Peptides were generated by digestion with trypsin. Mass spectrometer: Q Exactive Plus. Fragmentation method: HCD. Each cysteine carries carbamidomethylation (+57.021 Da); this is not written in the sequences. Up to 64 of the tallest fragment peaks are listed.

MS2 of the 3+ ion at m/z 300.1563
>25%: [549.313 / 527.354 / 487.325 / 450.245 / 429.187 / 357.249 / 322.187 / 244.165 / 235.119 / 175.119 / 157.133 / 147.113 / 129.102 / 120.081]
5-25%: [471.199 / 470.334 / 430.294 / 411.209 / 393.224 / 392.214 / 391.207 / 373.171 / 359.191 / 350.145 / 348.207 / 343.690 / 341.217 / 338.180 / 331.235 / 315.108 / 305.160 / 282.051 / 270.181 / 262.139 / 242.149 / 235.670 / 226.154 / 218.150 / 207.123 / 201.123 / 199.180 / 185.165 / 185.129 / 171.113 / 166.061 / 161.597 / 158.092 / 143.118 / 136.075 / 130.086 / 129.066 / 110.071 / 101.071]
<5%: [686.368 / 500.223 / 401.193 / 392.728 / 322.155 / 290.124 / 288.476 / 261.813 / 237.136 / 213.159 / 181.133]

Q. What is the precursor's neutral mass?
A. (m/z − 1.00728) × 3 = 897.447 Da.

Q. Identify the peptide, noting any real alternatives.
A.
1) DPHVGAFR [99%]

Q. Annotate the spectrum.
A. 110.071 [immonium H]; 120.081 [immonium F]; 158.092 [y1-NH3]; 161.597 [y2 2+]; 175.119 [y1]; 261.813 [y7 3+]; 305.160 [y2-NH3]; 322.187 [y2]; 343.690 [y6 2+]; 350.145 [b3]; 391.207 [internal-PHVG]; 392.214 [y7 2+]; 393.224 [y3]; 450.245 [y4]; 549.313 [y5]; 686.368 [y6]